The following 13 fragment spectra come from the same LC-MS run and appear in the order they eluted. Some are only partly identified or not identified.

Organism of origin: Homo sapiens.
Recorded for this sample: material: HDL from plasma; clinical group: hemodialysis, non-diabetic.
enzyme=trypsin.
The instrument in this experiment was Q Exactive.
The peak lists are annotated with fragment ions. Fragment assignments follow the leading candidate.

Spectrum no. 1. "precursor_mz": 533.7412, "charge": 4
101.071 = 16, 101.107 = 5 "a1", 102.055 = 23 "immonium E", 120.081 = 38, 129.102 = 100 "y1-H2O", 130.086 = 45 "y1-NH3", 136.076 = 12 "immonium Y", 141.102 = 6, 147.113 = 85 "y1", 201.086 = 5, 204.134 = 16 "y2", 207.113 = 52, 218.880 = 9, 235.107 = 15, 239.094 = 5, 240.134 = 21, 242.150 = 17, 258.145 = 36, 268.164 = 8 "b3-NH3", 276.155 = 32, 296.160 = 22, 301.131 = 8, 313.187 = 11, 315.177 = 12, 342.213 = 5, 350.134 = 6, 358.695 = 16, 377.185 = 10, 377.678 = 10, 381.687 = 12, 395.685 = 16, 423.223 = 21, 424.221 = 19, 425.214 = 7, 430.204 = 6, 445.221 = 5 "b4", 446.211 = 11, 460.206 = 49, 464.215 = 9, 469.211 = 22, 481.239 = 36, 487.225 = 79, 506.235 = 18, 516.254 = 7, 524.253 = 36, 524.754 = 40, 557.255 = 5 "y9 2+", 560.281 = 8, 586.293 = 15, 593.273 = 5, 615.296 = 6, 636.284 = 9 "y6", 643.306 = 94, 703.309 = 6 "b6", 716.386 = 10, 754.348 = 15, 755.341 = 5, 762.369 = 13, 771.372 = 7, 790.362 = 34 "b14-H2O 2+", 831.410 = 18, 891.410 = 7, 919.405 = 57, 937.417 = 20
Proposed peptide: KGVC(cam)EETSGAYEK(cam)TDTDGK (long shot, 20%); alternatively KGVC(cam)EETSGAYE(cam)KTDTDGK (long shot, 15%); alternatively something else (likely, 65%)

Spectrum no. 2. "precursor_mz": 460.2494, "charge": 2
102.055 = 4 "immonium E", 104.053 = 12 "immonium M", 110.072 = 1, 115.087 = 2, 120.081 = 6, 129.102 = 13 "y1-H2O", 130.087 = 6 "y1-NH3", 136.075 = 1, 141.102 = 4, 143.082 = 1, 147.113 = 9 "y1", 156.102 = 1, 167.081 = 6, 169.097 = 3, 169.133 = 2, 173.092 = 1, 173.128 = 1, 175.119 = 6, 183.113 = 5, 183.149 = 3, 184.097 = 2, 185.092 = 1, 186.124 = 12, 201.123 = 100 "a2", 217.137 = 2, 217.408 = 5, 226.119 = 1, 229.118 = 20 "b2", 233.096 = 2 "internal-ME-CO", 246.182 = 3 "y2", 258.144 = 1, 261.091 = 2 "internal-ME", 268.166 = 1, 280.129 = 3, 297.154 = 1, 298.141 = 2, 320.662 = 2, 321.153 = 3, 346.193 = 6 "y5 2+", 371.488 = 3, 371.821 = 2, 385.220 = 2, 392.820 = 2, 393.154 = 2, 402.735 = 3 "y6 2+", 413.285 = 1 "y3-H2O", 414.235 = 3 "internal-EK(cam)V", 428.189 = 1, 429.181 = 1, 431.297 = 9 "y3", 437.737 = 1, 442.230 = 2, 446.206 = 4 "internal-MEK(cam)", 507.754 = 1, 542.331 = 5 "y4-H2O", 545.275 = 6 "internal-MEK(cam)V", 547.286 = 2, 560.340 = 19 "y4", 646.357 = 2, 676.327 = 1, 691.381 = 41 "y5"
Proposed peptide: DLMEK(cam)VK (likely, 75%); alternatively something else (long shot, 25%)

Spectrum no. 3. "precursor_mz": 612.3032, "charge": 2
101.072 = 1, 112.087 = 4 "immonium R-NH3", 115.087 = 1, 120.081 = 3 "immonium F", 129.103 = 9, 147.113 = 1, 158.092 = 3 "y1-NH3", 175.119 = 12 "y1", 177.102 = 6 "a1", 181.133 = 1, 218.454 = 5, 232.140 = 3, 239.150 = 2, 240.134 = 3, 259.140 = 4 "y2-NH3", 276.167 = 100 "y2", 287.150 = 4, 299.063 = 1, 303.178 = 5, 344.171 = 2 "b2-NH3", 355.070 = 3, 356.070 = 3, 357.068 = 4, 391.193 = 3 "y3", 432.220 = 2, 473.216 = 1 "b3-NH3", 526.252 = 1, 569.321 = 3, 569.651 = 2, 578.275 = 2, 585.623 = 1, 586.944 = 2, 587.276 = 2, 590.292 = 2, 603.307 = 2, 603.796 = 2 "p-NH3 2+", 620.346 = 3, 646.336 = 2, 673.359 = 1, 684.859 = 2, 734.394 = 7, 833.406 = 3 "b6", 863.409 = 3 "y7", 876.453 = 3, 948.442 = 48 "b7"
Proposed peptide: (cam)-FRETLEDTR (toss-up, 60%); alternatively something else (toss-up, 40%)

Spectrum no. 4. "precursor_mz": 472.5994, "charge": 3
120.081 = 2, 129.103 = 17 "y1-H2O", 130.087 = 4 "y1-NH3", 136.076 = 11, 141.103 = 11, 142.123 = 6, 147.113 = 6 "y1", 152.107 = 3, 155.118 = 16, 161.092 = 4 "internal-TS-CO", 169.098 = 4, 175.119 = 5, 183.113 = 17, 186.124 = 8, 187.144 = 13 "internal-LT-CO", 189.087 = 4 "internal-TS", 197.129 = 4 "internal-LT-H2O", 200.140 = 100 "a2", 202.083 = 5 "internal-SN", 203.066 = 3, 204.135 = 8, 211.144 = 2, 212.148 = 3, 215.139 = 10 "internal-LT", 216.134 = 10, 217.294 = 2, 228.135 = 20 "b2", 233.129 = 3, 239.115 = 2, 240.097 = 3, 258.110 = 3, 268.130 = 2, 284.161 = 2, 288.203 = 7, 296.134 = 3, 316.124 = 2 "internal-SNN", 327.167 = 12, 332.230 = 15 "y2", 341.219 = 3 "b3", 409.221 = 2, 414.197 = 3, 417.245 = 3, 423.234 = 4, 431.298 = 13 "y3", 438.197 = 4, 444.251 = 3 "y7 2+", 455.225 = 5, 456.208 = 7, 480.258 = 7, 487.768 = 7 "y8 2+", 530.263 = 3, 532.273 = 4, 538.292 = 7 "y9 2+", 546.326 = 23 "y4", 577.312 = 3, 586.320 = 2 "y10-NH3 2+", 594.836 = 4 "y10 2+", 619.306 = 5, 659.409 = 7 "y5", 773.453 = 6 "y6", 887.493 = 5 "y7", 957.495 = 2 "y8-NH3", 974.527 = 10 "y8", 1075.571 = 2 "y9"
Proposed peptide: NILTSNNIDVK(cam)K (likely, 75%); alternatively something else (long shot, 25%)

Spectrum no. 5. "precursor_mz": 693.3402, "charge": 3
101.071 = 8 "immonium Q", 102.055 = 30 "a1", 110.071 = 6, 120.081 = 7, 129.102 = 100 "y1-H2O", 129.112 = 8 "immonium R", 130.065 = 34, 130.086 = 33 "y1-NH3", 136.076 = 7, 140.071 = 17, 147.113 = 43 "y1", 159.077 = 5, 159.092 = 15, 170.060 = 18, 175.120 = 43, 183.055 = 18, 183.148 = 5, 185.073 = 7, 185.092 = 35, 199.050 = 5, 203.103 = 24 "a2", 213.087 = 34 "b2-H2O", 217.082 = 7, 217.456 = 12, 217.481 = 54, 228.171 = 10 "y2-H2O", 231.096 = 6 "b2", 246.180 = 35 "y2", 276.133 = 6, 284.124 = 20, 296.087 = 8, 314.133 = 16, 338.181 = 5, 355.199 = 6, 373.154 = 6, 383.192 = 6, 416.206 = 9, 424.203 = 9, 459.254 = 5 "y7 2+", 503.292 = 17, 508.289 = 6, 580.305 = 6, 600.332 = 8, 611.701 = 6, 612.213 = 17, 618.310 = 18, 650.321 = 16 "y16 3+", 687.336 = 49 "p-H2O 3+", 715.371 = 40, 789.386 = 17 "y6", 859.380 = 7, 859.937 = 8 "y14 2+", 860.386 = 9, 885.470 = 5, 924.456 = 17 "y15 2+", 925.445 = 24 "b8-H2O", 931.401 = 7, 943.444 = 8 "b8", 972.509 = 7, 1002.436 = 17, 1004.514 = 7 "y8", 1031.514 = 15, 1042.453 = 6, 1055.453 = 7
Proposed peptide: ETEGLRQEMSKDLE(cam)EVK (long shot, 25%); alternatively ETEGLRQEMSKDLEE(cam)VK (long shot, 25%); alternatively ETEGLRQEMSKD(cam)LEEVK (long shot, 20%); alternatively something else (long shot, 30%)

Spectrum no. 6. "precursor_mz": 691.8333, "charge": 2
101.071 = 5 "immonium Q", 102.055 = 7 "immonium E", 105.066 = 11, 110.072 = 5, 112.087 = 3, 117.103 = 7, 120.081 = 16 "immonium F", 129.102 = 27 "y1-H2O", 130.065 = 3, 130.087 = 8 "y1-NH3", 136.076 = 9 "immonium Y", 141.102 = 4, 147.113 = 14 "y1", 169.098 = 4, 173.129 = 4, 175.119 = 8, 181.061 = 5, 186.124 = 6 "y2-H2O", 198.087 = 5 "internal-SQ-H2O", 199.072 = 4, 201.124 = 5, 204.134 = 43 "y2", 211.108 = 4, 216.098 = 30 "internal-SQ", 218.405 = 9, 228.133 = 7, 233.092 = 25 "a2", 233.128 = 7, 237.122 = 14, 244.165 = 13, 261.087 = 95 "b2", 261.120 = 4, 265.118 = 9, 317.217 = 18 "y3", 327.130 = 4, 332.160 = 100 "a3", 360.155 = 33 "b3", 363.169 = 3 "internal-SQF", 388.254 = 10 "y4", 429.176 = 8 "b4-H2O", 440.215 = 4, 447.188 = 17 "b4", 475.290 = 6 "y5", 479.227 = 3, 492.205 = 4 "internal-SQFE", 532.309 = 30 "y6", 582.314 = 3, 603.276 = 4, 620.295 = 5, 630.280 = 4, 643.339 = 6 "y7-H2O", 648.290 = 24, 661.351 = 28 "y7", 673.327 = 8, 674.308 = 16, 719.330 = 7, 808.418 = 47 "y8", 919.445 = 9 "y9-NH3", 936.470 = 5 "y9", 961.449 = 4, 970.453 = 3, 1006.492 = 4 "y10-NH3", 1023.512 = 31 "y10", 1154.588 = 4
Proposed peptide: D(-h2o)YVSQFEGSALGK (very likely, 90%)
Modified residues: dehydration on D1
Bond coverage: 11 of 12

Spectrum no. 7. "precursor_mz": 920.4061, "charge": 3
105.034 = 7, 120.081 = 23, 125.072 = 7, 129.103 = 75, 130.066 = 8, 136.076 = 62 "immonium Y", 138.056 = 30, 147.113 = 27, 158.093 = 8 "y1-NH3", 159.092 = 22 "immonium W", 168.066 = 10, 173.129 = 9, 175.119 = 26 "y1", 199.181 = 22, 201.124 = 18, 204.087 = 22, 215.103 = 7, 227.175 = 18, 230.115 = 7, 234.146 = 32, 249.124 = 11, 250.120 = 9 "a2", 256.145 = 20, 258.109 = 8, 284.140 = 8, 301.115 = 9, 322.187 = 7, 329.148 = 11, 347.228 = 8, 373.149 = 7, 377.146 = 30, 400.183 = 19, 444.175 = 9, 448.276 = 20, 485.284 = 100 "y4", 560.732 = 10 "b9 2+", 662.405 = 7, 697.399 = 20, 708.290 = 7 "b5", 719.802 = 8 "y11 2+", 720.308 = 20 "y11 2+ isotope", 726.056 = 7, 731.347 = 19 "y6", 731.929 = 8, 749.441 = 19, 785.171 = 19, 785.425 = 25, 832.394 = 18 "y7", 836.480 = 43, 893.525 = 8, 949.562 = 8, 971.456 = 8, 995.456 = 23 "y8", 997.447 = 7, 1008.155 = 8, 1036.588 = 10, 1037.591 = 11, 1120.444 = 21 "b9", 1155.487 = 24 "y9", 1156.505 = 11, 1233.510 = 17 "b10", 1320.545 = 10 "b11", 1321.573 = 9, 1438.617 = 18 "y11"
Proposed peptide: NYC(cam)RNPDAEISPWC(cam)YTMDPNVR via the M+1 peak (very likely, 90%)
Modified residues: carbamidomethylation on C3 and carbamidomethylation on C14
Bond coverage: 10 of 21

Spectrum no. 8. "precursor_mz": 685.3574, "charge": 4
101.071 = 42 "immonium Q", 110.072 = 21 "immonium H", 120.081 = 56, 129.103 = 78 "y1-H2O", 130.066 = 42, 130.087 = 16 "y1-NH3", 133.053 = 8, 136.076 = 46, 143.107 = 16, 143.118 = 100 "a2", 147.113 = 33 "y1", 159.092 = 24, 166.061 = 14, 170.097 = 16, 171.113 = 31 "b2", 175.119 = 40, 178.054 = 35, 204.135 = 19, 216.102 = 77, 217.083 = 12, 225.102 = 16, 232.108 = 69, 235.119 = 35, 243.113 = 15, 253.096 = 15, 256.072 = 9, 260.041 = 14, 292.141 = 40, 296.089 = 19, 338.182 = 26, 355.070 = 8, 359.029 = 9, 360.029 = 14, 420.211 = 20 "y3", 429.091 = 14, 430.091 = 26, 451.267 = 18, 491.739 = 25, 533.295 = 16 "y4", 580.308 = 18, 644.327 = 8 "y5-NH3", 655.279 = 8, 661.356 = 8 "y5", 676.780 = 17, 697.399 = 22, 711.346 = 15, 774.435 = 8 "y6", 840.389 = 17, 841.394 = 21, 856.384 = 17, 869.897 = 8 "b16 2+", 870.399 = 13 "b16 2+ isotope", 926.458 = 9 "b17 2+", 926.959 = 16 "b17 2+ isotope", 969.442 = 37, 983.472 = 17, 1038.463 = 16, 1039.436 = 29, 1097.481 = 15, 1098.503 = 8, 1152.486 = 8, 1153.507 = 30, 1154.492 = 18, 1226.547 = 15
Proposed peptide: AVPHPDSQPDTIDHDLLLLQLSE(cam)K (toss-up, 40%); alternatively something else (toss-up, 60%)

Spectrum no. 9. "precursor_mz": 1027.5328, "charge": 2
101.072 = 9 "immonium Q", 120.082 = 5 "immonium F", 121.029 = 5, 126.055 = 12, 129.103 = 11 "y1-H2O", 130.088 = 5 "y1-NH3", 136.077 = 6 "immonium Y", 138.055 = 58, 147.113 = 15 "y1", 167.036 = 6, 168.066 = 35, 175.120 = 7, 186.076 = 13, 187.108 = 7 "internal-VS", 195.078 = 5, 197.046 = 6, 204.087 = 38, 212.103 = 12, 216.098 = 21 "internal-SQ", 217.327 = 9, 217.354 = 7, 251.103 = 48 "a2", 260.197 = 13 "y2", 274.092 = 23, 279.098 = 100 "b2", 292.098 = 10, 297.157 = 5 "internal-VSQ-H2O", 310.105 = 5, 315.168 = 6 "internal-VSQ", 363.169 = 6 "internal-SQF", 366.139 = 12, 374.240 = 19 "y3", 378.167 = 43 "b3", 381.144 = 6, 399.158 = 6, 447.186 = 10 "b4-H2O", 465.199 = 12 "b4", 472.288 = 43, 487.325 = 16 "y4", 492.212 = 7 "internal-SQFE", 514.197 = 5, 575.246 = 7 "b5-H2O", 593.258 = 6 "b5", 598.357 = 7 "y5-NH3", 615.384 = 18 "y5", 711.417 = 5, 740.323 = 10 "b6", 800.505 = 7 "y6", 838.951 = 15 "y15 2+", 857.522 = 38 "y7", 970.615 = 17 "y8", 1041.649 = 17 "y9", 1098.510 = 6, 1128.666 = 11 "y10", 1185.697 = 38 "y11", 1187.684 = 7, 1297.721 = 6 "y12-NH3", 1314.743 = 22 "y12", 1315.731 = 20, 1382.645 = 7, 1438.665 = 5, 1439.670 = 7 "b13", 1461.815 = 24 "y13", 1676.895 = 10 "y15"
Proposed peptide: DYVSQFEGSALGK(cam)QLNLK (very likely, 90%)
Modified residues: carbamidomethylation on K13
Bond coverage: 16 of 17

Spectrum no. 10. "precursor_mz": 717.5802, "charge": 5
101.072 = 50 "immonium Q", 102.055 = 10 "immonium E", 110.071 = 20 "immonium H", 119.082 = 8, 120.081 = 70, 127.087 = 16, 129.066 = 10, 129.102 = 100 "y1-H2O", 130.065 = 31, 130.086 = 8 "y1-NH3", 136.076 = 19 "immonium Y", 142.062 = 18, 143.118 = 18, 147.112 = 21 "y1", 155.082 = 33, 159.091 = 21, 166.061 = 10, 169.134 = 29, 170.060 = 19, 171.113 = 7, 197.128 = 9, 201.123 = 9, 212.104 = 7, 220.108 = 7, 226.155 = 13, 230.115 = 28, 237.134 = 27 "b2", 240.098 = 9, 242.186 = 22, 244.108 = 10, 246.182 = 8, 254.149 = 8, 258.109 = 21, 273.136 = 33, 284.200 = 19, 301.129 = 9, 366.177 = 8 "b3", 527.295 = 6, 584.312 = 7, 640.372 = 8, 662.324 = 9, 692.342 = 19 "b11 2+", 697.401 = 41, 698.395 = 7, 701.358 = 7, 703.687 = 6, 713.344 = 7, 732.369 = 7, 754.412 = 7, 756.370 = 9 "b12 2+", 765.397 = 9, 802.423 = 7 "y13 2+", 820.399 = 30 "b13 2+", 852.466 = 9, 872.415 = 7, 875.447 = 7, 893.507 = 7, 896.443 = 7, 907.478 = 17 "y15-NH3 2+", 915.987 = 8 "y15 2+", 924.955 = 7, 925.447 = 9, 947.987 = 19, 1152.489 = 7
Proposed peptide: VHELIERYEVDQQIQVLM(ox)DKLVELAHQYK via the M+1 peak (likely, 80%); alternatively VHELIERYEVDQQIQVLMDKLVELAH(ox)QYK via the M+1 peak (long shot, 10%)

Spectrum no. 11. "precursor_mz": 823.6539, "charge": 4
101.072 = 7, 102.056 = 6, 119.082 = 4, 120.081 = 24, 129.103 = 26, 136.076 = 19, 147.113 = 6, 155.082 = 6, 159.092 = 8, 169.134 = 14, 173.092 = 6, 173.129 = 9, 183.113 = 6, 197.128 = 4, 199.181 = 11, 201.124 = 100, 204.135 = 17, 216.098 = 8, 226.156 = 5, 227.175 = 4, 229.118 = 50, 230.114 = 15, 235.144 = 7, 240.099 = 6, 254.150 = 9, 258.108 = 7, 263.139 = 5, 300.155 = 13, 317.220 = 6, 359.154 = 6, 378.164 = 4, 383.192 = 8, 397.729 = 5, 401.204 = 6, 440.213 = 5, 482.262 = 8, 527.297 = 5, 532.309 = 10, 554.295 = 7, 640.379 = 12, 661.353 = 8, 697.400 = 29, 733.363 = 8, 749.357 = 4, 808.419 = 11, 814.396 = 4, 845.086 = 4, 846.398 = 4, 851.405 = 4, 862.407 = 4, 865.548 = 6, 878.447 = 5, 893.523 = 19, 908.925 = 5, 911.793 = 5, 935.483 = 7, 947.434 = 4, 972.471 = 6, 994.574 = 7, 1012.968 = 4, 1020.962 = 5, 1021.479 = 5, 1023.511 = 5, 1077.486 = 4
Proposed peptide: no reliable match

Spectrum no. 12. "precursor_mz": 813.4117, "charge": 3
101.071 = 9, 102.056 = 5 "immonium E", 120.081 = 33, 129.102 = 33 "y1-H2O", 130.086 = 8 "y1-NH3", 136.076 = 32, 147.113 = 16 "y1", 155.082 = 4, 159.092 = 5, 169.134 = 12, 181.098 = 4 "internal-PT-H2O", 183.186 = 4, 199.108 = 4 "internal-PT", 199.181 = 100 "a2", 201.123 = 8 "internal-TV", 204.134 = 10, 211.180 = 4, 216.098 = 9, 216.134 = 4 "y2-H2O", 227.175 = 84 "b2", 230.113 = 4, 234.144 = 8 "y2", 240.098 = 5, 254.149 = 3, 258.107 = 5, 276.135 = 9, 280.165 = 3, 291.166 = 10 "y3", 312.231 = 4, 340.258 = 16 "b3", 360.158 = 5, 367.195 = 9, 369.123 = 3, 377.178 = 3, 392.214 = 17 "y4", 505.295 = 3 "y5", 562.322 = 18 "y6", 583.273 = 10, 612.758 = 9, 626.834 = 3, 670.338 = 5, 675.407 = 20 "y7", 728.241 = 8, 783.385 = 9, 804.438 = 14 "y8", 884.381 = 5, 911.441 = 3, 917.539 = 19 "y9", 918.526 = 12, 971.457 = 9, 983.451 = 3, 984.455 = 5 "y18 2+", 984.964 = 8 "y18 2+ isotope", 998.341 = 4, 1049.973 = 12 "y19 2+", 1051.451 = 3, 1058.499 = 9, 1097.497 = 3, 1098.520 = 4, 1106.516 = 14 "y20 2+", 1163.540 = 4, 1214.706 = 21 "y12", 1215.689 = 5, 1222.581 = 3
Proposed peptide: ILLMDLNEEDPTVLELGITGSK, carrying a potassium ion in place of a proton (+37.956 Da) at an undetermined site (very likely, 90%)

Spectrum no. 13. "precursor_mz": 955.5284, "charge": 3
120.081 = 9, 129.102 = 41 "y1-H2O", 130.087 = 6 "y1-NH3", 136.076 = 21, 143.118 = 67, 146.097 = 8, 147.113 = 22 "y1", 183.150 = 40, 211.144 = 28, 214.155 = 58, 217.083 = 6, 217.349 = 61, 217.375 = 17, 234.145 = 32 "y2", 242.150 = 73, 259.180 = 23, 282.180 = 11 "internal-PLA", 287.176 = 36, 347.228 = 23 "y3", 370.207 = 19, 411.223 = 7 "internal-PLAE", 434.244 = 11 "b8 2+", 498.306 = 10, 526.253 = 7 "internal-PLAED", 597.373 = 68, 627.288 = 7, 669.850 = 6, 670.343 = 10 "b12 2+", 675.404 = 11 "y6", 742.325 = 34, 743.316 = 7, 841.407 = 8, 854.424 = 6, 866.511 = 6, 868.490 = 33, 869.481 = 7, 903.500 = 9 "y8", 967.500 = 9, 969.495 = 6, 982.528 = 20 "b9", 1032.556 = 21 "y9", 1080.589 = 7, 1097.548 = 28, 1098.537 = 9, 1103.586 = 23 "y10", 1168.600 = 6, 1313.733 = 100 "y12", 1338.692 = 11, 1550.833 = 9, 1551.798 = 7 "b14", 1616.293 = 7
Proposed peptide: LAQK(cm)VPTADLEDVLPLAEDITNILSK (long shot, 35%); alternatively something else (likely, 65%)